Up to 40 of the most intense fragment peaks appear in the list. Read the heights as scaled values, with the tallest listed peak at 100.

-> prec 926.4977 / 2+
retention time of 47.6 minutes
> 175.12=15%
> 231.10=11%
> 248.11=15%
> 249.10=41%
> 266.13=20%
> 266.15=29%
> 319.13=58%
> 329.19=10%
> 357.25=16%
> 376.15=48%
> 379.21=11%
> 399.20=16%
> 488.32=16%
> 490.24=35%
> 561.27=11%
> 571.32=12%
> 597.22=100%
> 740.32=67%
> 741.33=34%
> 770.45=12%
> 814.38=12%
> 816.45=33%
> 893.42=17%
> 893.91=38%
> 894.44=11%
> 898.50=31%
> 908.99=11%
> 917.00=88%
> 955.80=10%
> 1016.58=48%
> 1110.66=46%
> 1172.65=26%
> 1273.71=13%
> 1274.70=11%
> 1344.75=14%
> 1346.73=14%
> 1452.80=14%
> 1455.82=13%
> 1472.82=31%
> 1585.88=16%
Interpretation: QHLQATGVSLGGVDLTVR picked at isotope +1 80%; QHLQ(+0.98)ATGVSLGGVDLTVR 5%
Protein match: Cullin-3 (CUL3, Q13618)
Residues: 489-506
Precursor neutral mass: 1850.981 Da (M+1 peak)
Annotated peaks, taking the likeliest candidate:
> 175.12=15% [y1]
> 231.10=11% [?]
> 248.11=15% [b2-H2O]
> 249.10=41% [b2-NH3]
> 266.13=20% [b2]
> 266.15=29% [?]
> 319.13=58% [?]
> 329.19=10% [?]
> 357.25=16% [?]
> 376.15=48% [?]
> 379.21=11% [b3]
> 399.20=16% [?]
> 488.32=16% [y4]
> 490.24=35% [b4-NH3]
> 561.27=11% [b5-NH3]
> 571.32=12% [?]
> 597.22=100% [?]
> 740.32=67% [?]
> 741.33=34% [?]
> 770.45=12% [?]
> 814.38=12% [?]
> 816.45=33% [y8]
> 893.42=17% [?]
> 893.91=38% [?]
> 894.44=11% [?]
> 898.50=31% [?]
> 908.99=11% [?]
> 917.00=88% [precursor-H2O++]
> 955.80=10% [?]
> 1016.58=48% [y10]
> 1110.66=46% [?]
> 1172.65=26% [y12]
> 1273.71=13% [y13]
> 1274.70=11% [?]
> 1344.75=14% [y14]
> 1346.73=14% [?]
> 1452.80=14% [?]
> 1455.82=13% [?]
> 1472.82=31% [y15]
> 1585.88=16% [y16]

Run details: In terms of species, the sample is from Homo sapiens. Cleavage enzyme: trypsin. The technique used to fragment the peptides was HCD.